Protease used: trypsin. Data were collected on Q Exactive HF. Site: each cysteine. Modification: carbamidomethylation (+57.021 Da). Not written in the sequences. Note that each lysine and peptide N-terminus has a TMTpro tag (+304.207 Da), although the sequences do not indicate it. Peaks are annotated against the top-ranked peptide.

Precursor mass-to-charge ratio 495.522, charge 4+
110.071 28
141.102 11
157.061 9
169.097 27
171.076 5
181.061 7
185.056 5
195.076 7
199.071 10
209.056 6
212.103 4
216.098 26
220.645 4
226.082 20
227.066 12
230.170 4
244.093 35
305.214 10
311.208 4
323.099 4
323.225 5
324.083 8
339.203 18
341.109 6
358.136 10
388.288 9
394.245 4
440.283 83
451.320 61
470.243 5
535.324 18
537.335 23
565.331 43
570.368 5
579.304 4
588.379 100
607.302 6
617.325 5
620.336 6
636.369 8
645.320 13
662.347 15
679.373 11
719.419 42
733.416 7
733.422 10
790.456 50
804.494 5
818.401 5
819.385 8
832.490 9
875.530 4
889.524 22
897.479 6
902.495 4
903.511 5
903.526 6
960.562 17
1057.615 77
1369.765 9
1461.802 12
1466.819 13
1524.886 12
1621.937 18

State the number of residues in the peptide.
12 residues in total.

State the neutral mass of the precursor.
It is 1978.059 Da, since (m/z − 1.00728) × 4 gives that value.

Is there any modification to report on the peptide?
Nope.

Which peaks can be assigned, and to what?
y1+ at 451.320, y2+ at 588.379, y3+ at 719.419, y4+ at 790.456, y5+ at 889.524, y6+ at 960.562, y7+ at 1057.615, b3+ at 662.347, y2-H2O+ at 570.368, b3-NH3+ at 645.320, internal PA-CO at 141.102, internal PA at 169.097, internal NP at 212.103, internal EN-CO at 216.098, internal EN-H2O at 226.082, internal EN at 244.093, internal PAVA at 339.203, internal PAVAM at 470.243, internal PAVAMH at 607.302, Imm-H at 110.071, intact tag at 305.214

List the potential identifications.
NENPYPAVAMHK, probability 0.99

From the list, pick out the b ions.
b3.

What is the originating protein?
SET binding factor 1 (Sbf1, M0RAP5), residues 477 to 488.